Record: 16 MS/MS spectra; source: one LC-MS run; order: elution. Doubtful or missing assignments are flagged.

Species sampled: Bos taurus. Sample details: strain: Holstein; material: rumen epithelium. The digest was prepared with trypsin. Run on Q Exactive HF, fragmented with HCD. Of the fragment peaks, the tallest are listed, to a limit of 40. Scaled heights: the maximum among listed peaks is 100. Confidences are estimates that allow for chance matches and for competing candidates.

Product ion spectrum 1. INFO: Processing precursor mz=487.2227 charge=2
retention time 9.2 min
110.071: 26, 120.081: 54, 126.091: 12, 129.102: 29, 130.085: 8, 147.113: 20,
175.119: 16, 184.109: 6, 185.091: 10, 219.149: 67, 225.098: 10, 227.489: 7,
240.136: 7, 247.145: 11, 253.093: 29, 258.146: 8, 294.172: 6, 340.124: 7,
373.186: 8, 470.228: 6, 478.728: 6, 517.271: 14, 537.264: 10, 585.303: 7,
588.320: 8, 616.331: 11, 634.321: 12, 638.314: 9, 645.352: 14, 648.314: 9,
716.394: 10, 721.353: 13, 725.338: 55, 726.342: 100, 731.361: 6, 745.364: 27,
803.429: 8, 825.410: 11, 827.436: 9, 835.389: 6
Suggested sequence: DHSPDQFK, probability 98%
Molecular formula: C42H60N12O15; Theoretical neutral mass: 972.4301 Da
Peak identities: 110.07 imm H | 120.08 imm F | 129.10 y1-H2O | 130.09 y1-NH3 | 147.11 y1 | 225.10 a2 | 253.09 b2 | 340.12 b3 | 537.26 y4 | 634.32 y5 | 721.35 y6

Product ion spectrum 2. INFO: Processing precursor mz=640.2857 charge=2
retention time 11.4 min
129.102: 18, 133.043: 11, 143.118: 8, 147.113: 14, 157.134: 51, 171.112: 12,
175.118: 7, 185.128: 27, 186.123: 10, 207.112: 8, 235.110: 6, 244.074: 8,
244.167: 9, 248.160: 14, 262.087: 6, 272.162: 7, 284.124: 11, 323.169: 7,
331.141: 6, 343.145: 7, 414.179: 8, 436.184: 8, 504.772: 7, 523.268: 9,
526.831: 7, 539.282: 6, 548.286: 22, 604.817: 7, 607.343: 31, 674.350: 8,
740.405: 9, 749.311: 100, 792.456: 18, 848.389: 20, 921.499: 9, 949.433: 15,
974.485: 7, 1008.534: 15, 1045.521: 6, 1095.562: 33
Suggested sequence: VAC[+57.0215]TVPSEC[+57.0215]EK, probability 99%
Molecular formula: C51H86N14O20S2; Theoretical neutral mass: 1278.5584 Da
Peak identities: 129.10 y1-H2O | 133.04 imm C(cam) | 143.12 a2 | 147.11 y1 | 171.11 b2 | 331.14 b3 | 414.18 b4-H2O | 436.18 y3 | 749.31 y6 | 848.39 y7 | 949.43 y8

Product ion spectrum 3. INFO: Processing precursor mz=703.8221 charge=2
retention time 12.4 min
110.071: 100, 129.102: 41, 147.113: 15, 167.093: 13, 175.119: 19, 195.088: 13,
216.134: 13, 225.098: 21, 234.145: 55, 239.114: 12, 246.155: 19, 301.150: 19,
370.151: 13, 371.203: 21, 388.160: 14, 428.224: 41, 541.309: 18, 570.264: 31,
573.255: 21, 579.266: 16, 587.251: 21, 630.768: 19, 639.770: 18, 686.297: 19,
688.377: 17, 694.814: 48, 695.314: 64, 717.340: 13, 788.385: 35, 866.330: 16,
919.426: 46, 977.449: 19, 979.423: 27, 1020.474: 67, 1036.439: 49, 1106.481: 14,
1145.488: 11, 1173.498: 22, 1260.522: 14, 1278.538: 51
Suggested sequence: KGDEC[+57.0215]EFLGHSK, probability 99%
Molecular formula: C59H91N17O21S; Theoretical neutral mass: 1405.6296 Da
Peak identities: 110.07 imm H | 129.10 y1-H2O | 147.11 y1 | 167.09 int. GH-CO | 195.09 int. GH | 216.13 y2-H2O | 225.10 int. HS | 234.15 y2 | 301.15 b3 | 371.20 y3 | 428.22 y4 | 541.31 y5 | 587.25 b10^2+ | 630.77 b11^2+ | 639.77 y11^2+ | 688.38 y6 | 694.81 prec-H2O^2+ | 695.31 prec-NH3^2+ | 866.33 b7 | 977.45 y8 | 979.42 b8 | 1036.44 b9 | 1173.50 b10 | 1260.52 b11 | 1278.54 y11

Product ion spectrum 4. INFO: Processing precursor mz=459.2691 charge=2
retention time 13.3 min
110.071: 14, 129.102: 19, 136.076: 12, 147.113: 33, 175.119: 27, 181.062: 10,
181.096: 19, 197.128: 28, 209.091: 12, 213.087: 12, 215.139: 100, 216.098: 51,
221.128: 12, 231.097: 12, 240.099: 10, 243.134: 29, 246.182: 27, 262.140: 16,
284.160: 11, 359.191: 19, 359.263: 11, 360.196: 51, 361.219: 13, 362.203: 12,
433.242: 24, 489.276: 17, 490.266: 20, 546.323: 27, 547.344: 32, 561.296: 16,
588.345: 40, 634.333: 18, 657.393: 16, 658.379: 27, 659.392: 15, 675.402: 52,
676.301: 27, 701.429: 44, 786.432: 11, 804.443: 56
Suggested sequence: LEQSTIVK, probability 99%
Molecular formula: C40H72N10O14; Theoretical neutral mass: 916.5229 Da
Peak identities: 129.10 y1-H2O | 147.11 y1 | 215.14 a2 | 243.13 b2 | 246.18 y2 | 359.26 y3 | 547.34 y5 | 657.39 y6-H2O | 658.38 y6-NH3 | 675.40 y6 | 786.43 y7-H2O | 804.44 y7

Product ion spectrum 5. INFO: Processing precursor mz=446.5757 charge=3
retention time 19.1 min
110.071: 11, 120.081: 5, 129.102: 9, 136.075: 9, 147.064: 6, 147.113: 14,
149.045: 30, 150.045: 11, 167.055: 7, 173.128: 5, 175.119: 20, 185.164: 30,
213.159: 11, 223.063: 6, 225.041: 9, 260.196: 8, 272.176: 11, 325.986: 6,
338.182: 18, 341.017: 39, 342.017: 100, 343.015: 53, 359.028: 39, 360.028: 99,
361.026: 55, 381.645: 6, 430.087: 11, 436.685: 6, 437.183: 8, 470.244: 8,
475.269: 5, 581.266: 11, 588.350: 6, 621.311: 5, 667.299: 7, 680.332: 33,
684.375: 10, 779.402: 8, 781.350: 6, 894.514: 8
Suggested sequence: APSTSPLTLHASR, probability 90%
Molecular formula: C57H96N18O19; Theoretical neutral mass: 1336.7099 Da
Peak identities: 110.07 imm H | 175.12 y1 | 470.24 y4 | 684.38 y6 | 894.51 y8

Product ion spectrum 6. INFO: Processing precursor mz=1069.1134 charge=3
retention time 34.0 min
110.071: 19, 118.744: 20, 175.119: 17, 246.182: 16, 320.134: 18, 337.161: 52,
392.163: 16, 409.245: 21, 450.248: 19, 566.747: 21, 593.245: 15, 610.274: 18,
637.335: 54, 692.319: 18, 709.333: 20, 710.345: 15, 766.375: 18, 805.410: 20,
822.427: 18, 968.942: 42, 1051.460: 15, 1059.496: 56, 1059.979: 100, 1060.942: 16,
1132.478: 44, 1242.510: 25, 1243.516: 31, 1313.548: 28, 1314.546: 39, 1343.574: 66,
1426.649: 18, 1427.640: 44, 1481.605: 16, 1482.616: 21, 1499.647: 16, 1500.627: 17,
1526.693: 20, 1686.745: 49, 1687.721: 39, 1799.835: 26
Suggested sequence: TPGTAAASAGGTADDGAC[+57.0215]GC[+57.0215]LPNPGTFEEC[+57.0215]HR, probability 60% / none of these, probability 40%
Peak identities: 110.07 imm H | 175.12 y1 | 566.75 y9^2+ | 710.35 b9-H2O | 1132.48 y9 | 1343.57 y11

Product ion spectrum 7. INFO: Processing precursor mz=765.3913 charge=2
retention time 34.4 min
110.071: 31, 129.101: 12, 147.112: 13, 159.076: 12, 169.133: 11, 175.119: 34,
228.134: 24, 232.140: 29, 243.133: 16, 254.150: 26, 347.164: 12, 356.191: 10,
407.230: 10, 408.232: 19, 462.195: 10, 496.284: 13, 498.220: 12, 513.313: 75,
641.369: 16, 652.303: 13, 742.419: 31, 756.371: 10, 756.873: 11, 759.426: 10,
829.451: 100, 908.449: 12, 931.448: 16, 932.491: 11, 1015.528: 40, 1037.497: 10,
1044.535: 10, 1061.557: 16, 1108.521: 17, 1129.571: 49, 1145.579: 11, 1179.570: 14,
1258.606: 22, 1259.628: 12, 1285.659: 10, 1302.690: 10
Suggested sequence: ASLENWSTQPGAIR, probability 99%
Molecular formula: C66H104N20O22; Theoretical neutral mass: 1528.7634 Da
Peak identities: 159.08 b2 | 175.12 y1 | 243.13 int. LE | 254.15 b3-H2O | 496.28 y5-NH3 | 498.22 b5-NH3 | 513.31 y5 | 641.37 y6 | 742.42 y7 | 756.87 prec-NH3^2+ | 829.45 y8 | 1015.53 y9 | 1129.57 y10 | 1258.61 y11

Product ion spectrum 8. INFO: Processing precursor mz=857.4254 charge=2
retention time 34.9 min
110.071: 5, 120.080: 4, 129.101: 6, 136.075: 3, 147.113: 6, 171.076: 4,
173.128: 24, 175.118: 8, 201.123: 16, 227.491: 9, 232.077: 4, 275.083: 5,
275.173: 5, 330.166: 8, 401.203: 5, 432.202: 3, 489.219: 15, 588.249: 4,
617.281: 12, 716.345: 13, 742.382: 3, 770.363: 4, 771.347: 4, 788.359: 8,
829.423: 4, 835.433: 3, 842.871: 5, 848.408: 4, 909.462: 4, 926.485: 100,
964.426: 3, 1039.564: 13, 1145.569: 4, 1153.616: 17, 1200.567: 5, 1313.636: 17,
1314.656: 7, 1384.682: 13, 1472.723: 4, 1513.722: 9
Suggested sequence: TVEAC[+57.0215]NLPIVQGPC[+57.0215]R, probability 99%
Molecular formula: C71H120N22O23S2; Theoretical neutral mass: 1712.8338 Da
Peak identities: 173.13 a2 | 175.12 y1 | 201.12 b2 | 330.17 b3 | 401.20 b4 | 432.20 y3 | 489.22 y4 | 617.28 y5 | 716.35 y6 | 788.36 b7 | 829.42 y7 | 848.41 prec-H2O^2+ | 909.46 y8-NH3 | 926.49 y8 | 1039.56 y9 | 1153.62 y10 | 1313.64 y11 | 1384.68 y12 | 1513.72 y13

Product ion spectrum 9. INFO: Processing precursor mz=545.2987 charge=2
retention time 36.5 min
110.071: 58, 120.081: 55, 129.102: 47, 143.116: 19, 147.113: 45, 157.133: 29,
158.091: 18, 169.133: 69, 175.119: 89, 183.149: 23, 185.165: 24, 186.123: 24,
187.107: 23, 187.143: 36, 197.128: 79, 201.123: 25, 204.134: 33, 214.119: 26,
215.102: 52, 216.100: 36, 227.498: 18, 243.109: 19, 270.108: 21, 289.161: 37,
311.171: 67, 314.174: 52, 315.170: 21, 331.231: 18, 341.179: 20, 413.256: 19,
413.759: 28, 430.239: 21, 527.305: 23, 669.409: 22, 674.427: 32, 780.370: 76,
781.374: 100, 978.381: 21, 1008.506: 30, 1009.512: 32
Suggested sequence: TNAEMVLALK, probability 90%
Molecular formula: C47H84N12O15S; Theoretical neutral mass: 1088.5900 Da
Peak identities: 129.10 y1-H2O | 147.11 y1 | 216.10 b2 | 270.11 b3-NH3 | 331.23 y3 | 674.43 y6

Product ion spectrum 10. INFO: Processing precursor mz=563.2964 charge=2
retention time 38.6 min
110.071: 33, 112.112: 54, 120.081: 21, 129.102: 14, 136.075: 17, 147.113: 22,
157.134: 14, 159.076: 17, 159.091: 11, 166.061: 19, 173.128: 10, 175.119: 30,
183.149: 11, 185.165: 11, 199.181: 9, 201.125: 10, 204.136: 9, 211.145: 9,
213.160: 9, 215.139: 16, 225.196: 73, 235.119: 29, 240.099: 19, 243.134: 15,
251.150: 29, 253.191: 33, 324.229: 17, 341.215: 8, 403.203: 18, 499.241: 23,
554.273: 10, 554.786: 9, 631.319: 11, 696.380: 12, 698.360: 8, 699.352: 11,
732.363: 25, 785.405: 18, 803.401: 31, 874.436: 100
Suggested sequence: SAATVIAYAMK, probability 90%
Molecular formula: C50H84N12O15S; Theoretical neutral mass: 1124.5900 Da
Peak identities: 129.10 y1-H2O | 136.08 imm Y | 147.11 y1 | 159.08 b2 | 554.79 prec-NH3^2+ | 696.38 y6

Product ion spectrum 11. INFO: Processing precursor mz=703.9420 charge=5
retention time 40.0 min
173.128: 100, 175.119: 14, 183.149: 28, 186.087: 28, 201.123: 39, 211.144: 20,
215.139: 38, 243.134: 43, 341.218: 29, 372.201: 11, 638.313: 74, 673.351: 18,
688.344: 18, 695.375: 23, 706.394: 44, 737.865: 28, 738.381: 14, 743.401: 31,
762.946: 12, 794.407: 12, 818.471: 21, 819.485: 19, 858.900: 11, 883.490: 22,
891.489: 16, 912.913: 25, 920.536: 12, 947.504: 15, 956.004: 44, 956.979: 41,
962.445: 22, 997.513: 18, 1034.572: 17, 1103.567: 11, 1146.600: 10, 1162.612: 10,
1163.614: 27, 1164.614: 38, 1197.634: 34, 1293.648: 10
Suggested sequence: IESSSSHVAEGQTLDLNC[+57.0215]LVSGQPHAQVTWHK, probability 60% / none of these, probability 40%
Peak identities: 215.14 a2 | 243.13 b2 | 688.34 y12^2+ | 1103.57 y9

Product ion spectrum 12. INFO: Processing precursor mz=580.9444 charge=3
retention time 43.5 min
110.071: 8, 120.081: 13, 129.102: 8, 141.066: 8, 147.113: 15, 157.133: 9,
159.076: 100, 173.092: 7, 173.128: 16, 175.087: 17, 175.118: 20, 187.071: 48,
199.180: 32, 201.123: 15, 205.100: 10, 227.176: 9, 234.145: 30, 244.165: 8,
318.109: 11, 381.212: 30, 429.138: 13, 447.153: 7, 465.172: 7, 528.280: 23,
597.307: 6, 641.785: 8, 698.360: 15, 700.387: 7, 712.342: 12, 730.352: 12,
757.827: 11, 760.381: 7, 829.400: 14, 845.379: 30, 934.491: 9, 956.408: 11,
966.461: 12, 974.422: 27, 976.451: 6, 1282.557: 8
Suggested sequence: LLTMNSDHMTFFQR, probability 99%
Molecular formula: C76H117N21O22S2; Theoretical neutral mass: 1739.8123 Da
Peak identities: 110.07 imm H | 120.08 imm F | 175.12 y1 | 199.18 a2 | 227.18 b2 | 597.31 y4 | 641.79 y10^2+ | 698.36 y5 | 757.83 y12^2+ | 829.40 y6 | 966.46 y7 | 1282.56 y10

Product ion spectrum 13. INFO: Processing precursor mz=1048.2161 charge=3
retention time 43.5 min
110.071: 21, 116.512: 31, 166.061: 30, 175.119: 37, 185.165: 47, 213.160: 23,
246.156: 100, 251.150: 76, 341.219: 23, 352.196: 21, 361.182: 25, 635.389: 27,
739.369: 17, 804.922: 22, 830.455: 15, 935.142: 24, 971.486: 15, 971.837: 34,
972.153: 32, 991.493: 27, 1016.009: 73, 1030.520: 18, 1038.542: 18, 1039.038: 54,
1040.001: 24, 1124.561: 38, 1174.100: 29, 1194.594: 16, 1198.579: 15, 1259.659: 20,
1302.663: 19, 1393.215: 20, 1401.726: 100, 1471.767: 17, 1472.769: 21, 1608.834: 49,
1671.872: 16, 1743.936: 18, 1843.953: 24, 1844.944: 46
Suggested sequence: VIQPTSGIVGNLSMHPELSNTHNVIVTER, probability 90%
Molecular formula: C135H224N40O44S; Theoretical neutral mass: 3141.6241 Da
Peak identities: 110.07 imm H | 175.12 y1 | 185.17 a2 | 213.16 b2 | 341.22 b3 | 804.92 y14^2+ | 1030.52 y18-NH3^2+ | 1039.04 y18^2+ | 1124.56 y20^2+ | 1174.10 y21^2+ | 1302.66 y24^2+ | 1401.73 y26^2+ | 1608.83 y14

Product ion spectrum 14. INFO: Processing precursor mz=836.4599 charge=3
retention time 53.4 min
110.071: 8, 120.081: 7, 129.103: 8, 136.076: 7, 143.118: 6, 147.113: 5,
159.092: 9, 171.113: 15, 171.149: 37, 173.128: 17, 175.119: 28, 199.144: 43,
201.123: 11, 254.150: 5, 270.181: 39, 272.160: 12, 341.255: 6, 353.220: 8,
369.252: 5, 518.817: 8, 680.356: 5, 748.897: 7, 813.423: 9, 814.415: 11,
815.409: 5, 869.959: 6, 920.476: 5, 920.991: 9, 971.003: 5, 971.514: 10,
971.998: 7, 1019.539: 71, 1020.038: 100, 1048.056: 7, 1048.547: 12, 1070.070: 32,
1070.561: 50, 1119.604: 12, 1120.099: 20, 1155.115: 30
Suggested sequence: VVAVTPTTLELNWLRPQAEVDR, probability 99%
Molecular formula: C112H183N31O34; Theoretical neutral mass: 2506.3544 Da
Peak identities: 143.12 int. VA-CO | 159.09 imm W | 171.11 int. VA | 171.15 a2 | 173.13 int. VT-CO | 175.12 y1 | 199.14 b2 | 201.12 int. VT | 254.15 int. AVT-H2O | 270.18 b3 | 272.16 int. AVT | 341.26 a4 | 369.25 b4 | 748.90 y12^2+ | 813.42 y13^2+ | 814.42 y7 | 869.96 y14^2+ | 920.48 y15^2+ | 971.00 y16^2+ | 1019.54 y17^2+ | 1020.04 y17^2+ M+1 | 1070.07 y18^2+ | 1119.60 y19^2+ | 1120.10 y19^2+ M+1 | 1155.12 y20^2+

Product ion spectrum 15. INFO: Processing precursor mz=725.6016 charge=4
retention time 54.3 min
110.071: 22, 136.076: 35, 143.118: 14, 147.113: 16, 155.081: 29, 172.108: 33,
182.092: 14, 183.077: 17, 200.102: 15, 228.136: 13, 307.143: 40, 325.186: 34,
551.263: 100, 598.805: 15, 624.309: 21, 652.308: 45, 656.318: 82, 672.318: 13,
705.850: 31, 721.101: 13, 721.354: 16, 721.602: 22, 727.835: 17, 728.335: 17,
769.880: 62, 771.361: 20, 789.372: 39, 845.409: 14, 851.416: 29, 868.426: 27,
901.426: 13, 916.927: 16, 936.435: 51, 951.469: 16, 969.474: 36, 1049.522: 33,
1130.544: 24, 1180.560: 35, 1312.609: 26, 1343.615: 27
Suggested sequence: QAGIDRPFTLDDVQYMIFHTPFC[+57.0215]K, probability 90%
Molecular formula: C132H195N33O37S2; Theoretical neutral mass: 2898.3833 Da
Peak identities: 110.07 imm H | 136.08 imm Y | 147.11 y1 | 172.11 a2 | 182.09 b2-H2O | 183.08 b2-NH3 | 200.10 b2 | 307.14 y2 | 551.26 y4 | 598.81 b11-H2O^2+ | 624.31 b6-NH3 | 652.31 y5 | 656.32 b12-H2O^2+ | 672.32 y10^2+ | 705.85 b13-H2O^2+ | 721.10 prec-H2O^4+ | 721.35 prec-H2O^4+ M+1 | 721.60 prec-H2O^4+ M+2 | 727.84 y11-NH3^2+ | 728.34 y11-NH3^2+ M+1 | 769.88 b14-H2O^2+ | 771.36 y6-H2O | 789.37 y6 | 851.42 b15-H2O^2+ | 868.43 b8-NH3 | 916.93 b16-H2O^2+ | 936.44 y7 | 969.47 b9-NH3 | 1049.52 y8 | 1180.56 y9 | 1312.61 b12-NH3 | 1343.62 y10

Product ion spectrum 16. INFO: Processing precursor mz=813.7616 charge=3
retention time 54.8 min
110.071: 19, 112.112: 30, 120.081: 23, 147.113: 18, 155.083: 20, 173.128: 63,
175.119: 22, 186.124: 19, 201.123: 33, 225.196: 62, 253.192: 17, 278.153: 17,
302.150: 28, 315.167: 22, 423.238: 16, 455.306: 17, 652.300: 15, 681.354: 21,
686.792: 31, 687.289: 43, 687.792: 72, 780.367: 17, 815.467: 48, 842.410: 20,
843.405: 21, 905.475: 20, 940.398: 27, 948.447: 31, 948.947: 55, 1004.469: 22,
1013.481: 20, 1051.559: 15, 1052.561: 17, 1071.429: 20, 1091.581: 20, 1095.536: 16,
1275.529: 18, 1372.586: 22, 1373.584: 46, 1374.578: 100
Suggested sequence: LGPAAEAAPAGETVISVSELINAMK, probability 60% / none of these, probability 40%
Peak identities: 147.11 y1 | 278.15 y2 | 681.35 b8 | 905.48 y8 | 1091.58 y10